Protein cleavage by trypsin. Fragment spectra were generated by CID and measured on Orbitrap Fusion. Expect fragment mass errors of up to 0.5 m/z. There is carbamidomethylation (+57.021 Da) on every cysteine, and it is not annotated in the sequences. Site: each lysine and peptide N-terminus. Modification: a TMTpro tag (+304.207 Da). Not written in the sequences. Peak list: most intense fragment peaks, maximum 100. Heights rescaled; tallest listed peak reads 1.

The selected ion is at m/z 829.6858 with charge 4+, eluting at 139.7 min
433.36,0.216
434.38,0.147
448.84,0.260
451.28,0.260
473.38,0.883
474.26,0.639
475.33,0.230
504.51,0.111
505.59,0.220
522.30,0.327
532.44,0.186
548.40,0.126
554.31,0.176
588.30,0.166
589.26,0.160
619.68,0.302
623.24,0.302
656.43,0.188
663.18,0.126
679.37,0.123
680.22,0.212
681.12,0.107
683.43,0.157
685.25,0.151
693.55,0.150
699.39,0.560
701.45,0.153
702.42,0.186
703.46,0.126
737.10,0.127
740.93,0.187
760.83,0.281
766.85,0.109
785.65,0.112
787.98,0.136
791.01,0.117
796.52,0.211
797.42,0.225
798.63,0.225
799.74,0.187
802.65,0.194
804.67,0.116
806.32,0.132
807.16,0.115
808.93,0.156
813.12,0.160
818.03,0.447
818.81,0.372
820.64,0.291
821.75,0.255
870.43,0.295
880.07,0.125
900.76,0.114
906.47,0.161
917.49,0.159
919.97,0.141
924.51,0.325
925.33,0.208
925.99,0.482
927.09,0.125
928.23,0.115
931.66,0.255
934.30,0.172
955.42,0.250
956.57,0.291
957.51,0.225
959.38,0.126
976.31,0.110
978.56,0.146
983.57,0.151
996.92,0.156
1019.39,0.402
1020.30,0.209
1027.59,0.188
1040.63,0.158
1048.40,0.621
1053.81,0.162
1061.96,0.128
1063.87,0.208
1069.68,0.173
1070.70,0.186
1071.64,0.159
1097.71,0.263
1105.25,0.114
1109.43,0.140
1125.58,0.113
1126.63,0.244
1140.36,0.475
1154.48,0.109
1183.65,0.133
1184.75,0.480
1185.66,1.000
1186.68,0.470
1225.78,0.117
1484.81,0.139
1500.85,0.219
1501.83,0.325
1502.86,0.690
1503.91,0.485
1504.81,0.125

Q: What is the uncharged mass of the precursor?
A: 3314.714 Da = 4 × (m/z − 1.00728).

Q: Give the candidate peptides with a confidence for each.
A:
1. HPVEELLDSYHNQVELALQIENQHR 0.99

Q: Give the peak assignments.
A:
y4: 554.31
y5 +E: 683.43
y6 +I: 796.52
y7 +Q: 924.51
y18^2: 1097.71
b5^2: 448.84
b8^2 +LLD: 619.68
b11^2 +SYH: 813.12
b13^2 +NQ: 934.30
b13^3: 623.24
b14^2 +V: 983.57
b15^2 +E: 1048.40
b15^3: 699.39
b17^2 +LA: 1140.36
b23^2: 1502.86
y7+i: 925.33

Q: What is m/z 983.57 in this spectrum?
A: The peak at m/z 983.57 belongs to b14^2, i.e. the first 14 residues (HPVEELLDSYHNQV), charge 2+.